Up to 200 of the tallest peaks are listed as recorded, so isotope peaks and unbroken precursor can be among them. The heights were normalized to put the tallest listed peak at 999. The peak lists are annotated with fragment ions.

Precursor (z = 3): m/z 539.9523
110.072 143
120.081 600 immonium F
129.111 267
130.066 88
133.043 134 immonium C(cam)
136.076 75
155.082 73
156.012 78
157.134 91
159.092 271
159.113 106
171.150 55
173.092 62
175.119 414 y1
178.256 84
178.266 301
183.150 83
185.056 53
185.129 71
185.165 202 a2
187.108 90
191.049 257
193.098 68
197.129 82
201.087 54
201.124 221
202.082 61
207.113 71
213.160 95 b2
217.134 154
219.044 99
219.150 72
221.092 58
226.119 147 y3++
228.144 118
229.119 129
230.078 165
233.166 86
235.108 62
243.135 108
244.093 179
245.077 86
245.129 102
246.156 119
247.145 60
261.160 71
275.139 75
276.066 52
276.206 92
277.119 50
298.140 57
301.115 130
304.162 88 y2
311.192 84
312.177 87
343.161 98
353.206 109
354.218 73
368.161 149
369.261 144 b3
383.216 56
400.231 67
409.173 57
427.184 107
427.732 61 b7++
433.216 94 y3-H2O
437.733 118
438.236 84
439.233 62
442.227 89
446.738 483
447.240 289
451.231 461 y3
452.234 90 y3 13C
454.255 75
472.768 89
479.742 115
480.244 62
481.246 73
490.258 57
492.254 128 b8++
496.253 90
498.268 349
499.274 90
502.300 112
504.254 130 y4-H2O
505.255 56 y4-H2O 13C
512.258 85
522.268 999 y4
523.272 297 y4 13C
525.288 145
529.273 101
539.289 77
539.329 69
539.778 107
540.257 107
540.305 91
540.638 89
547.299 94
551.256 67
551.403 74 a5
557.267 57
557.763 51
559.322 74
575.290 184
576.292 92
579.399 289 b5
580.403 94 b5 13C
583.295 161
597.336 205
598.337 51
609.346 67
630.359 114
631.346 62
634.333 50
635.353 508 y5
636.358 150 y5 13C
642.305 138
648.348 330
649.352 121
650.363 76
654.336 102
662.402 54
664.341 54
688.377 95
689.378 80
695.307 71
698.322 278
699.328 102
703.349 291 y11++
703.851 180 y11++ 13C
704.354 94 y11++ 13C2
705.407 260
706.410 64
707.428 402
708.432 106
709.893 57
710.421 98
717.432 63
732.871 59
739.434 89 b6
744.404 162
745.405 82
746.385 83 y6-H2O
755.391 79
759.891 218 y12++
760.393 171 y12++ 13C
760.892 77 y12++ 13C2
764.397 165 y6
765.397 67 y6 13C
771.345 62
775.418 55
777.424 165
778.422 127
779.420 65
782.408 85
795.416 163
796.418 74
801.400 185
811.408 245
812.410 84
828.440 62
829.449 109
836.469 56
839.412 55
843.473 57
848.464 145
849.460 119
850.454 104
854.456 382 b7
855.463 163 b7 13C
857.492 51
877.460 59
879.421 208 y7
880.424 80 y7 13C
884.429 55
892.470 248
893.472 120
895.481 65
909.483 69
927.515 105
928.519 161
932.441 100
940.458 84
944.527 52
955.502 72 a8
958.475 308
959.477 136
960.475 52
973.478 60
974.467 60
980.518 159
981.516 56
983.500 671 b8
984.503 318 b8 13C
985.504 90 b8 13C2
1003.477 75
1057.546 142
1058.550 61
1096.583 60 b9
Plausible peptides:
* VLRPIC(cam)DELAFER (99%)
PTMs: carbamidomethylation on C6
Elemental formula: C71H116N20O21S
Error: +0.4 ppm
Intensity explained: 33%
Bonds covered: 11 of 12
Protein: Probable sugar ABC transporter, substrate-binding protein (RHE_CH00073, Q2KE37)
Location: 396-408
Order not fixed by the main ion series: P4-I5
Probably mixed in: NDAFQDLVR/2 at m/z 539.27, with 230.078: b2 | 301.115: b3 | 502.300: y4 | 630.359: y5 | 777.424: y6 | 848.464: y7

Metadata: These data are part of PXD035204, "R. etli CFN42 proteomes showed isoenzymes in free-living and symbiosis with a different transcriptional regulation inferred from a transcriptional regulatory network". The biological material was derived from Rhizobium etli CFN 42. Sample details: strain: CFN42; material: free-living cells; setting: free-living culture; time: 6 h growth; medium: minimal medium with ammonium chloride and succinate. The digestion used trypsin. Which instrument and fragmentation? LTQ and HCD.